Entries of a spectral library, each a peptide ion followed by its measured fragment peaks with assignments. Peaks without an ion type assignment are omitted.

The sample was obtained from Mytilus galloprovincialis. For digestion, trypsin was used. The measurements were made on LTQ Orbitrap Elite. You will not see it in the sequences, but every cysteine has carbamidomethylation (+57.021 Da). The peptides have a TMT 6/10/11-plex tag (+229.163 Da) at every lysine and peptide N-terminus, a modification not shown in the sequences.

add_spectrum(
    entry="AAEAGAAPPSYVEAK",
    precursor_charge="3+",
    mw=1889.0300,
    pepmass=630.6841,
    mzs=np.array([102.0552,136.0757,230.1703,282.1454,376.2762,447.3140,501.2880,576.3546,672.3884,675.4258,700.3833,743.4248,771.4169,925.5207,1022.5671]),
    intensities=np.array([79,243,781,93,518,165,212,541,215,128,1000,147,548,180,127]),
    ion=["imm E","imm Y","cleaved tag","internal PPS","y1","y2","b3","y3","a6","y4","b6","a7","b7","y6","y7"]
)
Probability correct: 99%